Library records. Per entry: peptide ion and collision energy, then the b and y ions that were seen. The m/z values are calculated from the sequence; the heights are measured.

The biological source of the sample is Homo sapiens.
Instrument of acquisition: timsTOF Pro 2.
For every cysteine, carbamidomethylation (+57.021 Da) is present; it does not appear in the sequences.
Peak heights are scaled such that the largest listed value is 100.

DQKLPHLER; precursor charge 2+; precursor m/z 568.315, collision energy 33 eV
244.093 15 b2
304.162 38 y2
417.246 19 y3
485.272 26 b4
554.305 22 y4
651.357 100 y5
719.383 11 b6
764.441 5 y6
892.536 28 y7

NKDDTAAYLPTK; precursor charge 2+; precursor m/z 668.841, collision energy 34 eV
345.213 100 y3
358.172 53 b3
458.297 38 y4
473.199 10 b4
692.398 10 y6
716.321 18 b7
763.435 9 y7
979.509 33 y9
992.468 42 b9
1094.536 8 y10
1190.569 40 b11

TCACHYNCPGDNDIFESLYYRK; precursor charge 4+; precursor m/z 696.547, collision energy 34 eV
262.086 12 b2
333.123 60 b3
415.232 100 y6^2+
454.163 38 b7^2+
466.277 40 y3
493.153 20 b4
534.178 29 b8^2+
553.287 80 y8^2+
609.830 56 y9^2+
611.215 50 b10^2+
629.341 58 y4
630.212 41 b5
742.425 53 y5
783.264 43 b13^2+
793.276 51 b6
810.389 60 y13^2+
829.457 39 y6
858.915 13 y14^2+
907.319 49 b7
938.930 75 y15^2+
958.499 59 y7
1067.349 22 b8
1105.568 56 y8
1164.402 11 b9
1218.652 10 y9
1619.770 41 y13

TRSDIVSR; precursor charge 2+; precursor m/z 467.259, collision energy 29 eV
258.156 5 b2
262.151 10 y2
345.188 1 b3
361.219 13 y3
460.215 62 b4
474.303 94 y4
573.299 70 b5
589.330 16 y5
672.367 42 b6
676.362 100 y6
759.400 7 b7

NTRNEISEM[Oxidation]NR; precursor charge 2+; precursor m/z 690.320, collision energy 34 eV
372.199 68 b3
615.284 47 b5
652.272 17 y5
728.369 36 b6
815.401 100 b7
894.399 17 y7
944.443 17 b8
1008.441 85 y8

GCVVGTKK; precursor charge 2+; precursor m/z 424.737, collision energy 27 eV
275.208 11 y2
317.128 100 b3
433.277 88 y4
532.345 12 y5
574.265 23 b6
631.414 89 y6
702.360 27 b7

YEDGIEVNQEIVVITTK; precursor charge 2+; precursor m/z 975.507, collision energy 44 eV
293.113 17 b2
349.208 34 y3
408.140 49 b3
462.292 85 y4
465.162 15 b4
561.361 31 y5
578.246 55 b5
660.429 100 y6
707.288 23 b6
773.513 25 y7
806.357 15 b7
902.556 21 y8
1030.614 17 y9
1048.458 8 b9
1144.657 9 y10
1177.501 8 b10
1243.726 29 y11
1290.585 14 b11
1372.768 40 y12

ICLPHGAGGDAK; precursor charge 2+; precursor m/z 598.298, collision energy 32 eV
218.150 14 y2
274.122 69 b2
387.206 25 b3
390.198 31 y4
447.220 40 y5
484.259 22 b4
518.257 47 y6
575.278 100 y7
621.318 16 b5
678.339 13 b6
712.337 72 y8
749.376 6 b7
809.390 69 y9
922.474 31 y10
978.446 6 b10
1049.483 38 b11
1082.505 17 y11

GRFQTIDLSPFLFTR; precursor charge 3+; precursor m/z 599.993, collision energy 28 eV
390.724 34 y6^2+
423.235 52 y3
536.319 34 y4
558.296 71 b10^2+
590.305 93 b5
631.830 71 b11^2+
703.389 72 b6
780.440 98 y6
818.416 43 b7
867.472 19 y7
931.500 17 b8
1018.532 17 b9
1095.583 100 y9

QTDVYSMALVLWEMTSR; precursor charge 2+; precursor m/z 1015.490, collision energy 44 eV
262.151 24 y2
345.140 55 b3
363.199 71 y3
444.209 100 b4
494.239 56 y4
607.272 57 b5
623.282 69 y5
694.304 76 b6
809.361 89 y6
922.445 12 y7
1009.466 47 b9
1021.514 59 y8
1108.534 11 b10
1134.598 12 y9
1205.635 11 y10
1336.675 38 y11
1407.698 12 b12
1423.707 25 y12
1536.740 12 b13
1586.771 11 y13

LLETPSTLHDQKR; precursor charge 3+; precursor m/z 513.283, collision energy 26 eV
303.214 25 y2
398.725 31 y6^2+
431.272 9 y3
449.249 52 y7^2+
492.765 44 y8^2+
541.291 100 y9^2+
546.299 44 y4
591.815 91 y10^2+
641.350 11 b6
656.336 62 y11^2+
683.358 91 y5
712.878 20 y12^2+
796.442 9 y6
897.490 25 y7
984.522 22 y8
1081.575 37 y9